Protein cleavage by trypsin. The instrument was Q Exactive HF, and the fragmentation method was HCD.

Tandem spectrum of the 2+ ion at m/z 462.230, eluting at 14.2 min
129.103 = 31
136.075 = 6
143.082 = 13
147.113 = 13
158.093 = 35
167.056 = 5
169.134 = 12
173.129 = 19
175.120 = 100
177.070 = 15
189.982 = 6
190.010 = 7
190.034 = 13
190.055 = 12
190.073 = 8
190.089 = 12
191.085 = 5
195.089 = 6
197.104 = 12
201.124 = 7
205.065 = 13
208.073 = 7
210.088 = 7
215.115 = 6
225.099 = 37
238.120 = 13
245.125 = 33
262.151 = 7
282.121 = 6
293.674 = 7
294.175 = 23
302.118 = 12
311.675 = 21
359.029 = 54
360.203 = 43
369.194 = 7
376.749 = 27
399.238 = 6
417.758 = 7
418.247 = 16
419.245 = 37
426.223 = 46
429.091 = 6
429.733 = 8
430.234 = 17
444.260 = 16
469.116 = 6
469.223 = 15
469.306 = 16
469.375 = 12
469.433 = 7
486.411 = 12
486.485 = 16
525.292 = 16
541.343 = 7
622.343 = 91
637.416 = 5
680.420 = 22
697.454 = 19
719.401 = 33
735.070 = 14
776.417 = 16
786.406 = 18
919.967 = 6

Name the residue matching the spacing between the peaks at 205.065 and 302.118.
Subtraction gives 97.053, which matches the residue mass of proline (P) (97.053).

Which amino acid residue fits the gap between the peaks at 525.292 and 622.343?
Peak-to-peak difference 97.051; matches proline (P), residue mass 97.053.

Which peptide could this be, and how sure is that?
M[+15.9949]GPPVGGHR
Probability: 99%

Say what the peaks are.
175.120	y(1)
622.343	y(6)
426.223	y(4)
360.203	y(7) 2+
158.093	y(1)-NH3
719.401	y(7)
311.675	y(6) 2+
430.234	precursor-CH4SO 2+
776.417	y(8)
525.292	y(5)
177.070	a(2)
238.120	b(3)-CH4SO
205.065	b(2)
302.118	b(3)

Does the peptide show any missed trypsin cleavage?
Zero missed sites.

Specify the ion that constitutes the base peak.
m/z 175.120, ion y(1), the last residue (R), charge 1+.